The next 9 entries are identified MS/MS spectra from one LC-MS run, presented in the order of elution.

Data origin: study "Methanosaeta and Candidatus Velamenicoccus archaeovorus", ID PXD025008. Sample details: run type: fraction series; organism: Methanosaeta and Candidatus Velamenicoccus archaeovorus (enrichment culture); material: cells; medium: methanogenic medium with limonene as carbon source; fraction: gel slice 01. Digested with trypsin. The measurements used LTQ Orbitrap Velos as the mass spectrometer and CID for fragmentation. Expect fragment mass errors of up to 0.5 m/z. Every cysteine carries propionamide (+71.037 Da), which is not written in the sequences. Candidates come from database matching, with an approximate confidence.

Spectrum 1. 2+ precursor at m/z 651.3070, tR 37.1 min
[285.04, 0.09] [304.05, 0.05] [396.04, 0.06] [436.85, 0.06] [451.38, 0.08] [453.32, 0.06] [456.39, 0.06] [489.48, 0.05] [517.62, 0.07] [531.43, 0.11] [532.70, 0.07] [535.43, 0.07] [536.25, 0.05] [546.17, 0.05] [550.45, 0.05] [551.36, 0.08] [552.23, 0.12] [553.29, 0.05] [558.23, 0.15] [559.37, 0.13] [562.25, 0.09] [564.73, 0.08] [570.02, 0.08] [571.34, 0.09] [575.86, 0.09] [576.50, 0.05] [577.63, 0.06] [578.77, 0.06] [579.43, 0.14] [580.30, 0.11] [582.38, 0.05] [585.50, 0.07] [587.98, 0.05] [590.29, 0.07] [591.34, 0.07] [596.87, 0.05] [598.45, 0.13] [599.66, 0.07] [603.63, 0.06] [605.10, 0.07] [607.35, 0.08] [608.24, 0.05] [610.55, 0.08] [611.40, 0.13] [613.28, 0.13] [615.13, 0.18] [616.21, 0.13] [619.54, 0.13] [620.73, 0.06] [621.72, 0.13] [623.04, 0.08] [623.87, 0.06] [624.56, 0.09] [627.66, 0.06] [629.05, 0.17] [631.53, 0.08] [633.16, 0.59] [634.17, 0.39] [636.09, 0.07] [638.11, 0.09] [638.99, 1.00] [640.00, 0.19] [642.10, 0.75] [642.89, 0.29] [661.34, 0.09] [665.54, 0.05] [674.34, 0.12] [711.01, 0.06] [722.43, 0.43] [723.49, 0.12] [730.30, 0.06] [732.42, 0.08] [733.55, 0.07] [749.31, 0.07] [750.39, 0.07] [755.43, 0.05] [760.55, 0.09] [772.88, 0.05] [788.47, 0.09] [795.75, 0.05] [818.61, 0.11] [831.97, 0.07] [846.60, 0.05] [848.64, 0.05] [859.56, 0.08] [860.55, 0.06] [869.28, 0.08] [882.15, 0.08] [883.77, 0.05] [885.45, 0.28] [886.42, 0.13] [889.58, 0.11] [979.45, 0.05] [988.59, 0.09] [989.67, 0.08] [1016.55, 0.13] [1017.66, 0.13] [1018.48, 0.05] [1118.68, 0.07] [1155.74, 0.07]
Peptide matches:
- ANVMYGITM(+15.99)ER selected as M+1 (prob. 99%)
PTMs: oxidation on M9 | Molecular formula: C54H89N15O18S2 | Calculated monoisotopic mass: 1299.5951 Da | Precursor neutral mass: 1300.599 Da (M+1 peak)
Fragment assignments:
451.38 y3
552.23 y4
722.43 y6
885.45 y7
1016.55 y8
579.43 b5
562.25 b5-17
732.42 b7-17
979.45 b9-18
551.36 a5
642.10 p-18^2
553.29 y4 13C
723.49 y6 13C
886.42 y7 13C

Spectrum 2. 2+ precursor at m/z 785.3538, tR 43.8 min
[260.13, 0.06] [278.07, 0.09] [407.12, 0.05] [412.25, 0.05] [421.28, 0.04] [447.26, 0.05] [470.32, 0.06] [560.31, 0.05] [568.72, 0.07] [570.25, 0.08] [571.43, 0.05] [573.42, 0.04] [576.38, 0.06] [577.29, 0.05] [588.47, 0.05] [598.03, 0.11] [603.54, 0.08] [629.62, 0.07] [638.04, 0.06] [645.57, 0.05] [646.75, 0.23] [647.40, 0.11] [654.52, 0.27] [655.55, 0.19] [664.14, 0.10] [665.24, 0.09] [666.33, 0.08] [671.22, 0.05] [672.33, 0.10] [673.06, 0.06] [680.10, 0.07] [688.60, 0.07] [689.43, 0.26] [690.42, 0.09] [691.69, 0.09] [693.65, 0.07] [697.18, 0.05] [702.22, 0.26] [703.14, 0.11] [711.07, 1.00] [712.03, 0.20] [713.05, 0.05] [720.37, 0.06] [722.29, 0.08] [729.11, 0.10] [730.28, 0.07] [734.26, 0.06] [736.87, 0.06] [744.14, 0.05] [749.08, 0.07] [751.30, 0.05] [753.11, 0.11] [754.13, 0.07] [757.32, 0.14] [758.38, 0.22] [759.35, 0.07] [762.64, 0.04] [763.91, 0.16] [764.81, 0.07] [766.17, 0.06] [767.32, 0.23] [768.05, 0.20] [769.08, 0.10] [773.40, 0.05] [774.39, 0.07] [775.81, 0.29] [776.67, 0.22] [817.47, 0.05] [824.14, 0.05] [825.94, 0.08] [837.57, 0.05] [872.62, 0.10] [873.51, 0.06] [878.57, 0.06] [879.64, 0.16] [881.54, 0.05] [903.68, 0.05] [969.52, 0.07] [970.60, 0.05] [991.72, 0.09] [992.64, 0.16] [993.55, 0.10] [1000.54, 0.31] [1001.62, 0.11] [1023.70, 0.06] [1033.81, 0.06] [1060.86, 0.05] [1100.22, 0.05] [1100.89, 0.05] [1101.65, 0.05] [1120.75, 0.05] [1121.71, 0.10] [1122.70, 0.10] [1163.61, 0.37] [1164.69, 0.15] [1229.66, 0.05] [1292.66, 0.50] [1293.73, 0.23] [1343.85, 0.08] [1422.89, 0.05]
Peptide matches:
- ILNEMRDQYEQM (prob. 99%)
PTMs: none | Molecular formula: C65H104N18O23S2 | Calculated monoisotopic mass: 1568.6963 Da | Error: -2.1 ppm | Precursor neutral mass: 1568.693 Da
Fragment assignments:
278.07 y2
407.12 y3
570.25 y4
969.52 y7
1229.66 y9
672.33 y10^2
729.11 y11^2
470.32 b4
757.32 b6
872.62 b7
1000.54 b8
1163.61 b9
1292.66 b10
711.07 b11^2
260.13 y2-18
573.42 a5
873.51 b7 13C
970.60 y7 13C
1001.62 b8 13C
1164.69 b9 13C
1293.73 b10 13C

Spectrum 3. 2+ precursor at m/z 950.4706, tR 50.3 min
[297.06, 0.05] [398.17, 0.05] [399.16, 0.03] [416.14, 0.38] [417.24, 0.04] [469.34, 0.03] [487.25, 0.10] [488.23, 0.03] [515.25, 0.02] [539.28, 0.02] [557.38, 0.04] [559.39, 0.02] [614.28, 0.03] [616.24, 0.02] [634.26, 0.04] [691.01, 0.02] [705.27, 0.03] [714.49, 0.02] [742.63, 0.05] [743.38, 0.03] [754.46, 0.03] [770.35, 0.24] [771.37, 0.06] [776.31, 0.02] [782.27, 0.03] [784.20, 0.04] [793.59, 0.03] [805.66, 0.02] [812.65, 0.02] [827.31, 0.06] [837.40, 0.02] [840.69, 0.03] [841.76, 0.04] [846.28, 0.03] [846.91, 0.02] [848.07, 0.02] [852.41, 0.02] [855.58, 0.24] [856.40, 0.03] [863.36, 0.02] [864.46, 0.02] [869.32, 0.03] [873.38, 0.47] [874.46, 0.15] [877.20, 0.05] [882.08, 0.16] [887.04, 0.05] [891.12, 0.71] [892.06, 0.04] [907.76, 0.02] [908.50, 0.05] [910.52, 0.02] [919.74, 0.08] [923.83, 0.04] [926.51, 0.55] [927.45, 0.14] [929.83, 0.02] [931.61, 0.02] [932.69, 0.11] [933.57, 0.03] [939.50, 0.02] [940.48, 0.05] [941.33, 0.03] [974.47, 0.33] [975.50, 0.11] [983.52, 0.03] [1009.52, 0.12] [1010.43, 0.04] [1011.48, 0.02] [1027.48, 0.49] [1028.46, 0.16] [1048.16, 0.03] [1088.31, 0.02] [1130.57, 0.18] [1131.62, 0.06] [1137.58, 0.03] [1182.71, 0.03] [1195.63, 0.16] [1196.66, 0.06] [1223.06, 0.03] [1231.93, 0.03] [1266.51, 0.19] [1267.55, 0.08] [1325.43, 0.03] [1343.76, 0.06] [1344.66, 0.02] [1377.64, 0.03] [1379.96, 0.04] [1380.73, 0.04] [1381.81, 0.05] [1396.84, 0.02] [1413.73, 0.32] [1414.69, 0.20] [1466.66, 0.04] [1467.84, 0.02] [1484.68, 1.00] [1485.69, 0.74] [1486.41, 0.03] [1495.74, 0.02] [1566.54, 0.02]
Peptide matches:
- AGGHSFGGVGVTPAAFAPQAT (prob. 99%)
PTMs: none | Molecular formula: C85H126N24O26 | Calculated monoisotopic mass: 1898.9275 Da | Error: -0.5 ppm | Precursor neutral mass: 1898.927 Da
Fragment assignments:
416.14 y4
487.25 y5
634.26 y6
705.27 y7
776.31 y8
873.38 y9
974.47 y10
1130.57 y12
1343.76 y15
557.38 b6
614.28 b7
770.35 b9
827.31 b10
926.51 b11
1027.48 b12
1195.63 b14
1266.51 b15
1413.73 b16
1484.68 b17
855.58 b19^2
891.12 b20^2
398.17 y4-18
539.28 b6-18
908.50 b11-18
1009.52 b12-18
1466.66 b17-18
882.08 b20-18^2
417.24 y4 13C
488.23 y5 13C
771.37 b9 13C
874.46 y9 13C
927.45 b11 13C
975.50 y10 13C
1010.43 b12-18 13C
1028.46 b12 13C
1131.62 y12 13C
1196.66 b14 13C
1267.55 b15 13C
1344.66 y15 13C
1414.69 b16 13C
1467.84 b17-18 13C
1485.69 b17 13C

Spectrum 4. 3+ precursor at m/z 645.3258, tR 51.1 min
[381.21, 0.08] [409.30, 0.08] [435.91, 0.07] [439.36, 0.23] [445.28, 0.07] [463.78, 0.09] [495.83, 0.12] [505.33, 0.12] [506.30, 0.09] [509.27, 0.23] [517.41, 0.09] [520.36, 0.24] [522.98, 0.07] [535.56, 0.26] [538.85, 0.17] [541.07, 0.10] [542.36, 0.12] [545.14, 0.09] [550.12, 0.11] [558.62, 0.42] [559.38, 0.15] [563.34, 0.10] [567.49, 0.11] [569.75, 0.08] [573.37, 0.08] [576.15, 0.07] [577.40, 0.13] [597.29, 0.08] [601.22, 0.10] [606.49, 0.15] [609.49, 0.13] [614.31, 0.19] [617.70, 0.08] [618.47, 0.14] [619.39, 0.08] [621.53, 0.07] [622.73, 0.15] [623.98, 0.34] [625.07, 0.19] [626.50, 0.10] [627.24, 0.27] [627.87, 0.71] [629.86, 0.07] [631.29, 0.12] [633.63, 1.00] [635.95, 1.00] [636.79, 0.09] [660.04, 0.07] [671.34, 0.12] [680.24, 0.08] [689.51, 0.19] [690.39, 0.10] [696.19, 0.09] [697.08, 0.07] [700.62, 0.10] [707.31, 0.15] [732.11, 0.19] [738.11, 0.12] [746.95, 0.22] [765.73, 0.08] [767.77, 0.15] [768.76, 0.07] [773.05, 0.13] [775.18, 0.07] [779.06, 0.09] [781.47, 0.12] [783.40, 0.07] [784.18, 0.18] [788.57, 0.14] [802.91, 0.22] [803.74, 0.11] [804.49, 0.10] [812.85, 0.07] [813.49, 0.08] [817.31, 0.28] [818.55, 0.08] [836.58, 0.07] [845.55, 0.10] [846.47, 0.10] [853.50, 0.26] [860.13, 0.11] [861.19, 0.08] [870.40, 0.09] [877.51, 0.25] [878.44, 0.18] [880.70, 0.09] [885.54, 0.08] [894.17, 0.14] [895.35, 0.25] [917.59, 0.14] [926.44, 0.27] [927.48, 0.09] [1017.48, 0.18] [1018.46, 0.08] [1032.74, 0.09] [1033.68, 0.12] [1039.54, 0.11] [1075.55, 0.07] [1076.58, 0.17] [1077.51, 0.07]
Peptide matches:
- EIGVDTGGCNVQFAINPK selected as M+1 (prob. 90%)
PTMs: only the fixed ones | Molecular formula: C83H133N23O28S | Calculated monoisotopic mass: 1931.9411 Da | Precursor neutral mass: 1932.956 Da (M+1 peak)
Fragment assignments:
542.36 y5
689.51 y6
409.30 y7^2
660.04 y12^2
1017.48 b10
509.27 b10^2
558.62 b11^2
732.11 b14^2
788.57 b15^2
845.55 b16^2
381.21 b4-18
836.58 b16-18^2
817.31 y7 or y15^2
690.39 y6 13C
1018.46 b10 13C

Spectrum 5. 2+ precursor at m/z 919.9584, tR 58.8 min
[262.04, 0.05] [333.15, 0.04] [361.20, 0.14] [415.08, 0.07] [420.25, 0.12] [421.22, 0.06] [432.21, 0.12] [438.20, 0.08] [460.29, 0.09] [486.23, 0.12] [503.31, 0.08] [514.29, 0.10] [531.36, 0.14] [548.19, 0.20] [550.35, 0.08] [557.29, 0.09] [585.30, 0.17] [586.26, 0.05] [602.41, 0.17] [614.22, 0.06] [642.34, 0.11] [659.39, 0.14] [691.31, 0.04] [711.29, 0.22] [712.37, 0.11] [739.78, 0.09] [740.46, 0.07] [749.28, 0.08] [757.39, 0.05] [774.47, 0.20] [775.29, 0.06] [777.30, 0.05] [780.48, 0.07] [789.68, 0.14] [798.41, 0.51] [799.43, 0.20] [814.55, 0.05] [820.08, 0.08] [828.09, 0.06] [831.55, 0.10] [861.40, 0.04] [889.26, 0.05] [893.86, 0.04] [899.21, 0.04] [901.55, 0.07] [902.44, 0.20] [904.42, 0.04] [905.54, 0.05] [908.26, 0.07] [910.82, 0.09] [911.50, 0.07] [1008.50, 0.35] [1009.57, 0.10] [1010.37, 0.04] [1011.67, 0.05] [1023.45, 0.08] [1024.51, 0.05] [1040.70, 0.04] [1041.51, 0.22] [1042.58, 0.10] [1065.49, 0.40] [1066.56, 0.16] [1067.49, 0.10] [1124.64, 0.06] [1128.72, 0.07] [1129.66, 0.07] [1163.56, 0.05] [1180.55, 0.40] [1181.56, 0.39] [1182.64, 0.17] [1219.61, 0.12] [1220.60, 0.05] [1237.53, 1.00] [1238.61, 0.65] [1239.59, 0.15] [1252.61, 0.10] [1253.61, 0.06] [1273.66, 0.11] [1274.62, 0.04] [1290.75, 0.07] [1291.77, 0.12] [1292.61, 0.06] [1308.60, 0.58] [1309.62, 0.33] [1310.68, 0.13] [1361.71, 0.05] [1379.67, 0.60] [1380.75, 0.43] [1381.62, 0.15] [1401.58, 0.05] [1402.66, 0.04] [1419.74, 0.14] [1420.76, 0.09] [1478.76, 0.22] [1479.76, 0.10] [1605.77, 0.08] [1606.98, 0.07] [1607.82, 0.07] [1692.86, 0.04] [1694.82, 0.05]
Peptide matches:
- FNVVAAGN(+0.98)GPISYQWSK (prob. 99%)
PTMs: deamidation on N8 | Molecular formula: C85H123N21O25 | Calculated monoisotopic mass: 1837.8999 Da | Error: +1.3 ppm | Precursor neutral mass: 1837.902 Da
Fragment assignments:
420.25 y3
548.19 y4
711.29 y5
798.41 y6
1008.50 y8
1065.49 y9
1180.55 y10
1237.53 y11
1308.60 y12
1379.67 y13
1478.76 y14
739.78 y14^2
789.68 y15^2
262.04 b2
361.20 b3
460.29 b4
531.36 b5
602.41 b6
659.39 b7
774.47 b8
1041.51 b11
1291.77 b13
1419.74 b14
1605.77 b15
1692.86 b16
1163.56 y10-17
1219.61 y11-18
1290.75 y12-18
1361.71 y13-18
514.29 b5-17
585.30 b6-17
642.34 b7-17
757.39 b8-17
1023.45 b11-18
1273.66 b13-18
1401.58 b14-18
333.15 a3
432.21 a4
503.31 a5
910.82 p-18^2
586.26 b6-17 13C
712.37 y5 13C
775.29 b8 13C
799.43 y6 13C
1009.57 y8 13C
1042.58 b11 13C
1066.56 y9 13C
1238.61 y11 13C
1292.61 b13 13C
1309.62 y12 13C
1380.75 y13 13C
1420.76 b14 13C
1479.76 y14 13C

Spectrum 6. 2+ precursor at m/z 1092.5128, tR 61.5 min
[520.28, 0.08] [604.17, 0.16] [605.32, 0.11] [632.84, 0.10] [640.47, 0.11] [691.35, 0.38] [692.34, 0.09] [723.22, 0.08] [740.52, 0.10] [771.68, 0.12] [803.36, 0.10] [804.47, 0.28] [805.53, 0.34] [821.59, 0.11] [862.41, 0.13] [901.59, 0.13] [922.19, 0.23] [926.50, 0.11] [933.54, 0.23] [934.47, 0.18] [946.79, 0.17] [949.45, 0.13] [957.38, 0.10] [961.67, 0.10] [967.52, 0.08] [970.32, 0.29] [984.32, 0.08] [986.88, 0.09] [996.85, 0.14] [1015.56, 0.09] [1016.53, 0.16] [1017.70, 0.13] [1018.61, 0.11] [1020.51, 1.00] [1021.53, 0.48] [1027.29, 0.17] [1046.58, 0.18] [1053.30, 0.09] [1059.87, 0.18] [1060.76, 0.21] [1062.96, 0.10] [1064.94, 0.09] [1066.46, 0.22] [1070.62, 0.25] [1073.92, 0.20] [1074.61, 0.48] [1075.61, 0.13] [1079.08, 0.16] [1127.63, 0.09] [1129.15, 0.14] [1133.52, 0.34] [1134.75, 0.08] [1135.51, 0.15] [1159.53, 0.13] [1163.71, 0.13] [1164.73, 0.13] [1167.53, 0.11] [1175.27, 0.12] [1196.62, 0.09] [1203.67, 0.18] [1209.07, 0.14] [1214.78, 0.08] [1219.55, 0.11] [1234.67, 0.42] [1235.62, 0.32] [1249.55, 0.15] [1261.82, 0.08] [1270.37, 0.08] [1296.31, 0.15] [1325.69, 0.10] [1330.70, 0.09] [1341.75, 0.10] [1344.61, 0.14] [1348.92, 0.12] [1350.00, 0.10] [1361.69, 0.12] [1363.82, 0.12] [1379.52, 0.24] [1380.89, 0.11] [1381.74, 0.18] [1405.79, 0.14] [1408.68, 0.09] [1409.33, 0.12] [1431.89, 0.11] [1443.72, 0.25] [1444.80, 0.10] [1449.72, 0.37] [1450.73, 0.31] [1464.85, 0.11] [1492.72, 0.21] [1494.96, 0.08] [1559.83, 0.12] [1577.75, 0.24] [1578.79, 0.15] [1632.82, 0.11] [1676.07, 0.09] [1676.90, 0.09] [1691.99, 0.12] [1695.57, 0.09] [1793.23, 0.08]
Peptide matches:
- EDTFLQSQTLSELSNDAER selected as M+1 (prob. 99%)
PTMs: none | Molecular formula: C90H143N25O38 | Calculated monoisotopic mass: 2182.0026 Da | Precursor neutral mass: 2183.011 Da (M+1 peak)
Fragment assignments:
604.17 y5
691.35 y6
804.47 y7
933.54 y8
1020.51 y9
1133.52 y10
1234.67 y11
1449.72 y13
1577.75 y14
949.45 b8
1492.72 b13
803.36 b7-18
1361.69 b12-18
692.34 y6 13C
934.47 y8 13C
1021.53 y9 13C
1235.62 y11 13C
1450.73 y13 13C
1578.79 y14 13C

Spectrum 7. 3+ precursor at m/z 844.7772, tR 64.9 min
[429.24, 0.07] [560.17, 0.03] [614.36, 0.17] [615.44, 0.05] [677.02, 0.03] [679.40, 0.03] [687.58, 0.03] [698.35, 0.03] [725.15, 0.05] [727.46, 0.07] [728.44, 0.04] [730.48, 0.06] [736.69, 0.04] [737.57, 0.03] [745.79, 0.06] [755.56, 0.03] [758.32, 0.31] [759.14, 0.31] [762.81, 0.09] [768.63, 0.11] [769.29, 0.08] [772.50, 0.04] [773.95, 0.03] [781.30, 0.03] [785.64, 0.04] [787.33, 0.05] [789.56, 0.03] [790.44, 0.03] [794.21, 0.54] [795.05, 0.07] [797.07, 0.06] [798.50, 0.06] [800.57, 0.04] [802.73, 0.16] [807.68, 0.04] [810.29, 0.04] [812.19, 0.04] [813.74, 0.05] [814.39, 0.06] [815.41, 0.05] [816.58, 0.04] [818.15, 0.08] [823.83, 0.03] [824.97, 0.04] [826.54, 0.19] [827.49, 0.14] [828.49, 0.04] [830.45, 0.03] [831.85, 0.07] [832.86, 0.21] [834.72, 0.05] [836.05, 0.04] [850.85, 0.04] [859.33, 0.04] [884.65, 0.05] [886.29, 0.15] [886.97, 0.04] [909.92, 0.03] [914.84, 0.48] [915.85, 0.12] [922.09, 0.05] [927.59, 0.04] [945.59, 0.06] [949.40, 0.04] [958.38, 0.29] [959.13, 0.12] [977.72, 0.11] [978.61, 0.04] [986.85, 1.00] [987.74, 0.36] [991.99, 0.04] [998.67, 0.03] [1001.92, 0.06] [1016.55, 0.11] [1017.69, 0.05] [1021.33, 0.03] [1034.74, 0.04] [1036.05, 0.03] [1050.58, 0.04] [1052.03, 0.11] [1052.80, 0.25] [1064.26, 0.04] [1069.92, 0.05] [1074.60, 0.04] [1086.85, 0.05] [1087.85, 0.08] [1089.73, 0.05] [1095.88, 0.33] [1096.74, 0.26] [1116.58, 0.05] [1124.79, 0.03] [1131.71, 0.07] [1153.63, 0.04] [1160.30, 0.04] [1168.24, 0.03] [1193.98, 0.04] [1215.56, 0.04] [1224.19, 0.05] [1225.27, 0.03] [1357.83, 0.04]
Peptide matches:
- LDISMGSGALAGTPIASSIYTHQIK selected as M+1 (prob. 85%)
- LDISMGSGALAGTPIASSIYTHQ(+0.98)IK (prob. 5%)
PTMs: none | Molecular formula: C111H183N29O36S | Calculated monoisotopic mass: 2530.3101 Da | Precursor neutral mass: 2531.310 Da (M+1 peak)
Fragment assignments for the first candidate:
789.56 y6
1357.83 y12
758.32 y14^2
794.21 y15^2
886.29 y17^2
914.84 y18^2
958.38 y19^2
986.85 y20^2
1052.03 y21^2
1095.88 y22^2
768.63 y23^3
429.24 b4
945.59 b10
1016.55 b11
977.72 y20-18^2
1017.69 b11 13C

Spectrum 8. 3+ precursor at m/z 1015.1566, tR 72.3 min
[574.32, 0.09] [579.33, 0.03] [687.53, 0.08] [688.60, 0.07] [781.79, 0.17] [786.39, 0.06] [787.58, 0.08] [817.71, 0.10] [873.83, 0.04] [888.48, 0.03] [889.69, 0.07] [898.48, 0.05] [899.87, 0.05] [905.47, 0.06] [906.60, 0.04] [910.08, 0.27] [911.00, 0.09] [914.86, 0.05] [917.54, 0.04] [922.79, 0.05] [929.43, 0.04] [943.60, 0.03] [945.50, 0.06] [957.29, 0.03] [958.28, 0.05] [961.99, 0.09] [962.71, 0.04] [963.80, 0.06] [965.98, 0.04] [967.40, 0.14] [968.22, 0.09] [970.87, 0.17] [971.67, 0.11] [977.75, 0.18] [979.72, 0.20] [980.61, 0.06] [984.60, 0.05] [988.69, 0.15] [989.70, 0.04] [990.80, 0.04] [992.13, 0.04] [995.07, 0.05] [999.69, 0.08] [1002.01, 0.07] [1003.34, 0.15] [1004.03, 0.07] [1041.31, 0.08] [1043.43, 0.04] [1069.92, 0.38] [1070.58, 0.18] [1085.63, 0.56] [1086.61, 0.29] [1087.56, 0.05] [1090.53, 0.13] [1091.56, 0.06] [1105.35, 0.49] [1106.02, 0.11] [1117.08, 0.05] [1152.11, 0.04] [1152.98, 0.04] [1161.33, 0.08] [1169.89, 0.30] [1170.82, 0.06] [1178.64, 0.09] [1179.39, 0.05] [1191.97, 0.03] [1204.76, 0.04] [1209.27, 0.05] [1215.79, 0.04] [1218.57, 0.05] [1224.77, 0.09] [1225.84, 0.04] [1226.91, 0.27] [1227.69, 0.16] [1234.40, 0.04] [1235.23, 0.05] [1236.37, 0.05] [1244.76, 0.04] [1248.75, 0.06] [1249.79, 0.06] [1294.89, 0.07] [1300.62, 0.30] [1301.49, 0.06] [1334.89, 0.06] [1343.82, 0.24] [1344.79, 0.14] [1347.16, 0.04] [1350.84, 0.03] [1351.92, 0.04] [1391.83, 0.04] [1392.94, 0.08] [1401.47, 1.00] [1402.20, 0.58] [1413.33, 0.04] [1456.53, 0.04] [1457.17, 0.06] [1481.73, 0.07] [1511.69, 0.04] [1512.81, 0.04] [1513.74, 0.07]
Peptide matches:
- IQDSFNEAGFDWAGQKYPAMVLPGMAAK selected as M+1 (prob. 95%)
PTMs: none | Molecular formula: C138H204N34O40S2 | Calculated monoisotopic mass: 3041.4415 Da | Precursor neutral mass: 3042.448 Da (M+1 peak)
Fragment assignments:
574.32 y6
687.53 y7
786.39 y8
917.54 y9
988.69 y10
1085.63 y11
1248.75 y12
781.79 y15^2
910.08 y17^2
967.40 y18^2
1041.31 y19^2
1069.92 y20^2
1105.35 y21^2
1226.91 y23^2
1300.62 y24^2
1343.82 y25^2
1401.47 y26^2
905.47 b8
1481.73 b13
979.72 b17^2
1178.64 b21^2
1169.89 y22^2 or b21-18^2
906.60 b8 13C
989.70 y10 13C
1086.61 y11 13C

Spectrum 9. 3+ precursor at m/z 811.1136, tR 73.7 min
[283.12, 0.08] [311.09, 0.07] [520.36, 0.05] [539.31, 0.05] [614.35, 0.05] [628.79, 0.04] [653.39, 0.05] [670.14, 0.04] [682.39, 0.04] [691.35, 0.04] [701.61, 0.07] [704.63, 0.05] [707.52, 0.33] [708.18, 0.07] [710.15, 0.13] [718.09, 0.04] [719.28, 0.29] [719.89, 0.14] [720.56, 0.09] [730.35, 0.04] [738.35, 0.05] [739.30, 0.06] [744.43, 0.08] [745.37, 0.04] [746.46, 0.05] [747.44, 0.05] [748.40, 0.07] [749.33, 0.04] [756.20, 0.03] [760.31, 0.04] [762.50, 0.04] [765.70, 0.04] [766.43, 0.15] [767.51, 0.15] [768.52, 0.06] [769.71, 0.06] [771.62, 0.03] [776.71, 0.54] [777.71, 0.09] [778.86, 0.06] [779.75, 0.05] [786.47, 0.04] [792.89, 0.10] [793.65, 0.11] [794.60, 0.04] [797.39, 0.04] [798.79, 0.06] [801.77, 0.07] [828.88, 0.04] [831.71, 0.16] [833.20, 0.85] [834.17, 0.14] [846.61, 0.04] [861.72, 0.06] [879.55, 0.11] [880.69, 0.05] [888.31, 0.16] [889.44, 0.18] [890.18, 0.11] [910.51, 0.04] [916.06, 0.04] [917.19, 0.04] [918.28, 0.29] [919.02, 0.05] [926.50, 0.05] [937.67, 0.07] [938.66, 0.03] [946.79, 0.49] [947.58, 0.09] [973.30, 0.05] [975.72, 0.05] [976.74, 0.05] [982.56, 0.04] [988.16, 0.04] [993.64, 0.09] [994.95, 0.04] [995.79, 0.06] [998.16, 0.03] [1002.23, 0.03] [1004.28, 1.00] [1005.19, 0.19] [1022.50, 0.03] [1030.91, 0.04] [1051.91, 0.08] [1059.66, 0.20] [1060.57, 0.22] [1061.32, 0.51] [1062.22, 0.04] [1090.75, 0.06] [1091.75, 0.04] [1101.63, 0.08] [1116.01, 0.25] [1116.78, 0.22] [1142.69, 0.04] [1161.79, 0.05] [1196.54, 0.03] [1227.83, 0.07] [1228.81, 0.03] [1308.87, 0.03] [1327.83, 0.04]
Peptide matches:
- FYIDGGIINPLPTDVLVEAGAKK selected as M+1 (prob. 99%)
PTMs: none | Molecular formula: C113H180N26O33 | Calculated monoisotopic mass: 2429.3206 Da | Precursor neutral mass: 2430.319 Da (M+1 peak)
Fragment assignments:
1227.83 y12
614.35 y12^2
719.28 y14^2
776.71 y15^2
833.20 y16^2
889.44 y17^2
918.28 y18^2
946.79 y19^2
1004.28 y20^2
1060.57 y21^2
707.52 y21^3
311.09 b2
539.31 b4
653.39 b6
766.43 b7
879.55 b8
993.64 b9
748.40 b7-18
283.12 a2
749.33 b7-18 13C
880.69 b8 13C
1228.81 y12 13C